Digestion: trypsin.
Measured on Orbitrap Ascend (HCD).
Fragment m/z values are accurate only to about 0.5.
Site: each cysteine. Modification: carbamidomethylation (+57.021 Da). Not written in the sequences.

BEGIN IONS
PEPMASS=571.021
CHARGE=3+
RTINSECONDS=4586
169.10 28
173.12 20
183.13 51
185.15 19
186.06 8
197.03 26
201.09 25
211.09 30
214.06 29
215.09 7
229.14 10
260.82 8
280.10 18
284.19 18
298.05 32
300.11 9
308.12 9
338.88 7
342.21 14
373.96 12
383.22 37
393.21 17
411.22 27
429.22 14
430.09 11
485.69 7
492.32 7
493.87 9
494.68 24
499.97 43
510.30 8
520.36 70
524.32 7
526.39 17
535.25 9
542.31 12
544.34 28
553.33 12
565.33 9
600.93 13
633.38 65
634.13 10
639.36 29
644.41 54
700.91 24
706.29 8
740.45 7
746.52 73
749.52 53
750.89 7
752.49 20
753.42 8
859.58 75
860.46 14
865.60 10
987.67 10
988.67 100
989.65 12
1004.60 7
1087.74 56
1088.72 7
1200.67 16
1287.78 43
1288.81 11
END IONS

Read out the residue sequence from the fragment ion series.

The precursor m/z of 571.021 at charge 3+ translates to a neutral mass of 1710.041 Da.

y series | from C-terminus | start H2O + H+ (19.018):
y? 185.15: +166.13 = a gap (residues unknown)
y? 284.19: +99.04 = V
y? 383.22: +99.03 = V
y? 520.36: +137.14 = H
y? 633.38: +113.02 = L/I
y? 746.52: +113.14 = L/I
y? 859.58: +113.06 = L/I
y? 988.67: +129.09 = E
y? 1087.74: +99.07 = V
y? 1200.67: +112.93 = L/I
y? 1287.78: +87.11 = S
Remaining mass between the last y ion and MH+: 423.27 = a gap (residues unknown)

These singly charged ions give only part of the sequence: [423.27]SLVELLLHVV[166.13]. Mass does not tell L from I, so L stands for either.

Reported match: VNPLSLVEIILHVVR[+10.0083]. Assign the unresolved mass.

Gap 423.27 -> VNPL (423.248)
Gap 166.13 -> R[+10.0083] (166.109)
Total: 1710.043 Da calculated, 1710.041 Da from the precursor.

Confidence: 99%
Annotated peaks:
185.15	y1
197.03	b2-NH3
214.06	b2
260.82	y4^2
284.19	y2
373.96	y6^2
383.22	y3
485.69	y8-H2O^2
499.97	y13^3
520.36	y4
544.34	y9^2
565.33	p-H2O^3
600.93	y10^2
633.38	y5
644.41	y11^2
700.91	y12^2
740.45	y13-H2O^2
746.52	y6
749.52	y13^2
859.58	y7
860.46	y7 M+1
988.67	y8
989.65	y8 M+1
1087.74	y9
1088.72	y9 M+1
1200.67	y10
1287.78	y11
1288.81	y11 M+1